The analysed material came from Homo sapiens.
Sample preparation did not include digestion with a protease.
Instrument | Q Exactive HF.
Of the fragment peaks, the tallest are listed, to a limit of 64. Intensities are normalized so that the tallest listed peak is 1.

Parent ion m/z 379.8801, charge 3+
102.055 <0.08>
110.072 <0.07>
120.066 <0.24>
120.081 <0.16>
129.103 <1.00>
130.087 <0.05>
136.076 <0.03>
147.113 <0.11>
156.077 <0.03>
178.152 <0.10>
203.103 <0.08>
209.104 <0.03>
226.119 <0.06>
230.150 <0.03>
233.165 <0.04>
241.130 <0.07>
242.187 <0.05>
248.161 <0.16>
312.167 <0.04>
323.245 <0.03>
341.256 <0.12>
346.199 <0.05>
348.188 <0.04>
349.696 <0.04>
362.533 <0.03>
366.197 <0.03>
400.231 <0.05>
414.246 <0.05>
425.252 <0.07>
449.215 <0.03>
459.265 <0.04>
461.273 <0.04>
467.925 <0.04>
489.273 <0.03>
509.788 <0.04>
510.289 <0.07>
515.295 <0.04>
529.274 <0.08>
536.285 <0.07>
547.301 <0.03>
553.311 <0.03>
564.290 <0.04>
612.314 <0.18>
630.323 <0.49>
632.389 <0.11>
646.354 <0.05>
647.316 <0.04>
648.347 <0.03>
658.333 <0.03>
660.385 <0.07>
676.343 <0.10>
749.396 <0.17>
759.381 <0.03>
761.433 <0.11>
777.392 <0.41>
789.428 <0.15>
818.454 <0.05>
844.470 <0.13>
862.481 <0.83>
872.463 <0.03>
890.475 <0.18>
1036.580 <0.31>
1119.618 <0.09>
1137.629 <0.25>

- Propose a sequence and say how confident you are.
  TERKDFIKT (confidence 99%)

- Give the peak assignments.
  862.48,a7
630.32,b5
777.39,b6
1036.58,y8
1137.63,prec
120.07,y1
612.31,b5-H2O
890.48,b7
749.40,a6
120.08,imm F
248.16,y2
102.06,y1-H2O
203.10,a2
529.27,internal ERKD
346.20,y8+++
400.23,internal RKD
414.25,internal ERK
509.79,b8++
515.30,b4
547.30,internal RKDF
230.15,y2-H2O
872.46,b7-H2O
759.38,b6-H2O